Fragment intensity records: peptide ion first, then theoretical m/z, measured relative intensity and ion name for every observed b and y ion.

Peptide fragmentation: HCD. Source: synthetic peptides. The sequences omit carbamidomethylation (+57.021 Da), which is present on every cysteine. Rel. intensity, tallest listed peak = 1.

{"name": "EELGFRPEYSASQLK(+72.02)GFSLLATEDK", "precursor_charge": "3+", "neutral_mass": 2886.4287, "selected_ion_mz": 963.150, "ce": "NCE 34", "mzs": [147.113, 259.092, 262.140, 372.177, 391.182, 429.198, 492.230, 561.267, 563.267, 576.266, 604.783, 640.301, 640.840, 676.351, 683.817, 732.367, 747.847, 789.435, 804.389, 829.420, 876.467, 932.957, 958.463, 1023.536, 1080.557, 1121.526, 1208.558, 1258.637, 1279.595, 1280.673, 1315.179, 1366.627, 1393.757, 1494.686, 1521.816, 1607.770, 1807.886], "intensities": [0.11, 0.22, 0.25, 0.03, 0.10, 0.02, 0.41, 0.01, 0.51, 0.02, 0.03, 0.03, 0.02, 0.32, 0.03, 0.13, 0.03, 0.19, 0.04, 0.01, 0.32, 0.01, 0.12, 0.23, 1.00, 0.12, 0.10, 0.01, 0.15, 0.38, 0.01, 0.15, 0.14, 0.22, 0.01, 0.24, 0.01], "assignment": ["y1", "b2", "y2", "b3", "y3", "b4", "y4", "b9^2+", "y5", "b5", "b10^2+", "b11^2+", "y11^2+", "y6", "b12^2+", "b6", "b13^2+", "y7", "b14^2+", "b7", "y8", "b16^2+", "b8", "y9", "y10", "b9", "b10", "y22^2+", "b11", "y11", "y23^2+", "b12", "y12", "b13", "y13", "b14", "b15"]}

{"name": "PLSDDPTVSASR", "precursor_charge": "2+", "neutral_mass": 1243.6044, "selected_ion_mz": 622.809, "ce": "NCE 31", "mzs": [175.119, 211.144, 262.151, 298.176, 333.188, 359.198, 413.203, 420.220, 517.741, 519.289, 528.230, 574.283, 620.336, 625.283, 717.389, 726.330, 825.399, 832.416, 912.431, 947.443, 983.468, 1034.475, 1147.559], "intensities": [0.12, 0.49, 0.02, 0.12, 0.03, 0.06, 0.11, 0.12, 0.01, 0.05, 0.28, 0.01, 0.05, 0.01, 1.00, 0.03, 0.01, 0.19, 0.01, 0.12, 0.01, 0.73, 0.19], "assignment": ["y1", "b2", "y2", "b3", "y3", "y7^2+", "b4", "y4", "y10^2+", "y5", "b5", "y11^2+", "y6", "b6", "y7", "b7", "b8", "y8", "b9", "y9", "b10", "y10", "y11"]}

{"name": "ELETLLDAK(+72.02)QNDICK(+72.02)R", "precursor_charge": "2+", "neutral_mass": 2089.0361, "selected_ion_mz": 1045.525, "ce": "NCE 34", "mzs": [175.119, 243.134, 372.177, 375.235, 473.224, 586.308], "intensities": [1.00, 0.52, 0.24, 0.25, 0.25, 0.12], "assignment": ["y1", "b2", "b3", "y2", "b4", "b5"]}

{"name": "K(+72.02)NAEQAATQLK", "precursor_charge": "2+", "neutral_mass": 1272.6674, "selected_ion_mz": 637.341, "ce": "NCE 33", "mzs": [147.113, 260.197, 315.166, 322.156, 386.203, 388.255, 393.193, 443.717, 489.303, 515.246, 537.283, 560.340, 631.377, 643.305, 714.342, 759.436, 785.379, 886.427, 888.479, 959.516, 1014.485, 1073.559], "intensities": [0.19, 0.20, 0.67, 0.02, 0.51, 0.16, 0.02, 0.02, 0.38, 0.14, 0.02, 0.33, 0.52, 0.04, 0.05, 0.38, 0.02, 0.02, 0.52, 1.00, 0.02, 0.51], "assignment": ["y1", "y2", "b2", "b5^2+", "b3", "y3", "b7^2+", "b8^2+", "y4", "b4", "y10^2+", "y5", "y6", "b5", "b6", "y7", "b7", "b8", "y8", "y9", "b9", "y10"]}

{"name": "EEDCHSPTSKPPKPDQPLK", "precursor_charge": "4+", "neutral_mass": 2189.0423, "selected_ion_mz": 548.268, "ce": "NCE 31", "mzs": [147.113, 259.092, 260.197, 336.108, 340.534, 349.198, 357.250, 374.119, 379.624, 412.243, 413.245, 461.771, 478.277, 485.308, 507.287, 510.298, 552.974, 574.345, 600.335, 606.317, 617.861, 634.764, 644.660, 668.385, 671.209, 683.291, 687.674, 697.388, 716.912, 758.241, 760.428, 825.483, 908.972, 917.407, 922.536, 956.341, 1019.588, 1171.468, 1234.715], "intensities": [0.69, 0.10, 0.06, 0.02, 0.05, 0.41, 0.27, 0.01, 0.01, 0.02, 0.09, 0.13, 0.17, 0.15, 0.03, 1.00, 0.10, 0.03, 0.07, 0.22, 0.07, 0.01, 0.28, 0.23, 0.05, 0.02, 0.10, 0.49, 0.24, 0.01, 0.07, 0.01, 0.01, 0.01, 0.12, 0.02, 0.15, 0.01, 0.01], "assignment": ["y1", "b2", "y2", "b5^2+", "y9^3+", "y6^2+", "y3", "b3", "b6^2+", "y11^3+", "y7^2+", "y8^2+", "y13^3+", "y4", "y14^3+", "y9^2+", "y15^3+", "y10^2+", "y5", "y16^3+", "y11^2+", "b11^2+", "y17^3+", "y12^2+", "b5", "b12^2+", "y18^3+", "y6", "y13^2+", "b6", "y14^2+", "y7", "y16^2+", "b16^2+", "y8", "b8", "y9", "b10", "y11"]}

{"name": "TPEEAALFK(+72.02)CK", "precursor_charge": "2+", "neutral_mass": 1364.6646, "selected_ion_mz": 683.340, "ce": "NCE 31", "mzs": [147.113, 199.108, 307.143, 328.150, 457.193, 507.260, 528.230, 599.267, 610.287, 654.328, 712.351, 838.449, 859.420, 909.486, 1038.529, 1059.536], "intensities": [0.37, 1.00, 0.04, 0.59, 0.41, 0.01, 0.36, 0.27, 0.02, 0.07, 0.13, 0.01, 0.06, 0.01, 0.07, 0.01], "assignment": ["y1", "b2", "y2", "b3", "b4", "y3", "b5", "b6", "b10^2+", "y4", "b7", "y6", "b8", "y7", "y8", "b9"]}

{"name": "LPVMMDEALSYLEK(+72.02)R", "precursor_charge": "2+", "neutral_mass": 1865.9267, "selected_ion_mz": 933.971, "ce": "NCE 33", "mzs": [175.119, 211.144, 310.213, 375.235, 441.253, 504.278, 617.362, 648.328, 687.320, 780.425, 867.457, 980.541, 1051.578, 1180.621, 1295.648, 1426.688, 1557.729, 1656.797, 1753.850], "intensities": [0.53, 1.00, 0.49, 0.41, 0.25, 0.11, 0.12, 0.17, 0.08, 0.26, 0.58, 0.54, 0.59, 0.43, 0.96, 0.85, 0.80, 0.38, 0.08], "assignment": ["y1", "b2", "b3", "y2", "b4", "y3", "y4", "y10^2+", "b6", "y5", "y6", "y7", "y8", "y9", "y10", "y11", "y12", "y13", "y14"]}

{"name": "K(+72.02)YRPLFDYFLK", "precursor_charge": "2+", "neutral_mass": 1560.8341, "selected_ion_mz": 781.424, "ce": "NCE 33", "mzs": [147.113, 260.197, 364.187, 365.716, 407.265, 496.764, 520.288, 570.329, 578.295, 651.830, 685.356, 730.425, 832.424, 877.493, 992.520, 1042.561, 1155.583, 1302.652, 1415.736], "intensities": [0.31, 0.26, 0.01, 0.01, 0.09, 0.26, 0.08, 0.14, 0.06, 0.01, 0.02, 0.05, 0.02, 0.05, 1.00, 0.04, 0.52, 0.43, 0.15], "assignment": ["y1", "y2", "b2", "b5^2+", "y3", "b7^2+", "b3", "y4", "b8^2+", "b9^2+", "y5", "b5", "y6", "b6", "b7", "y8", "b8", "b9", "b10"]}

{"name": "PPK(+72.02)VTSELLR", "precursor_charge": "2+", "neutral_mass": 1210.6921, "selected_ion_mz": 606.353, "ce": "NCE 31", "mzs": [175.119, 195.113, 288.203, 298.176, 395.229, 401.287, 406.213, 409.243, 462.755, 494.297, 509.301, 530.330, 557.827, 595.345, 617.362, 682.377, 718.409, 811.420, 817.478, 924.504, 1017.594, 1037.588, 1114.647], "intensities": [0.27, 0.04, 0.05, 0.19, 0.11, 0.07, 0.01, 0.17, 0.01, 0.10, 0.05, 0.01, 1.00, 0.02, 0.03, 0.01, 0.24, 0.05, 0.57, 0.05, 0.22, 0.02, 0.24], "assignment": ["y1", "b2", "y2", "b5^2+", "b3", "y3", "b7^2+", "y7^2+", "b8^2+", "b4", "y8^2+", "y4", "y9^2+", "b5", "y5", "b6", "y6", "b7", "y7", "b8", "y8", "b9", "y9"]}

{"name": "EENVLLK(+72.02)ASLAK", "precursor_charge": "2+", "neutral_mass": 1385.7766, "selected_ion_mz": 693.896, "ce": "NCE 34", "mzs": [147.113, 345.213, 401.755, 458.297, 472.204, 489.303, 585.288, 689.419, 698.372, 802.503, 915.587], "intensities": [0.24, 0.03, 0.06, 0.08, 1.00, 0.70, 0.52, 0.80, 0.18, 0.85, 0.76], "assignment": ["y1", "y6^2+", "y7^2+", "y8^2+", "b4", "y5", "b5", "y6", "b6", "y7", "y8"]}

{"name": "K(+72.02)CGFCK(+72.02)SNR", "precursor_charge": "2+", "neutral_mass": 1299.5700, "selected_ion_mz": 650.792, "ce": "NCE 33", "mzs": [175.119, 289.162, 376.194, 418.175, 576.310, 940.431], "intensities": [1.00, 0.27, 0.67, 0.83, 0.75, 0.90], "assignment": ["y1", "y2", "y3", "b3", "y4", "y7"]}

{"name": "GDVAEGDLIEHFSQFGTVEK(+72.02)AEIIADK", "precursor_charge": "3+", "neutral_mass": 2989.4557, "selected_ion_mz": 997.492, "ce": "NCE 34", "mzs": [147.113, 173.056, 262.140, 272.124, 333.177, 343.161, 446.261, 472.204, 480.274, 559.345, 688.388, 757.336, 759.425, 959.541, 996.507, 1088.583, 1117.571, 1136.522, 1187.652, 1260.137, 1283.590, 1288.699, 1324.658, 1345.721, 1360.177, 1370.622, 1492.789, 1498.681, 1620.848, 1645.749, 1707.880], "intensities": [0.30, 0.13, 0.41, 1.00, 0.74, 0.32, 0.62, 0.18, 0.04, 0.37, 0.34, 0.06, 0.55, 0.41, 0.09, 0.68, 0.05, 0.08, 0.26, 0.12, 0.11, 0.13, 0.07, 0.38, 0.06, 0.12, 0.16, 0.16, 0.06, 0.05, 0.08], "assignment": ["y1", "b2", "y2", "b3", "y3", "b4", "y4", "b5", "y8^2+", "y5", "y6", "b8", "y7", "y8", "y17^2+", "y9", "y19^2+", "b11", "y10", "y22^2+", "b12", "y11", "y23^2+", "y12", "y24^2+", "b13", "y13", "b14", "y14", "b15", "y15"]}

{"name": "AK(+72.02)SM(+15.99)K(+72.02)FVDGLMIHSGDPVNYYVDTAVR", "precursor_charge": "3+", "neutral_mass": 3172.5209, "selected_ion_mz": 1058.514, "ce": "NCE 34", "mzs": [175.119, 272.160, 359.193, 446.272, 506.228, 561.299, 660.367, 823.431, 846.902, 986.494, 1037.503, 1054.017, 1100.537, 1111.531, 1161.065, 1234.599, 1296.658, 1411.685, 1468.707, 1555.739, 1692.798], "intensities": [0.44, 0.47, 0.26, 0.62, 0.11, 0.17, 0.14, 0.20, 0.15, 0.21, 0.07, 0.10, 0.22, 0.09, 0.06, 0.14, 1.00, 0.08, 0.19, 0.41, 0.24], "assignment": ["y1", "b2", "b3", "y4", "b4", "y5", "y6", "y7", "y15^2+", "y8", "b18^2+", "y19^2+", "y9", "y20^2+", "y21^2+", "y22^2+", "y11", "y12", "y13", "y14", "y15"]}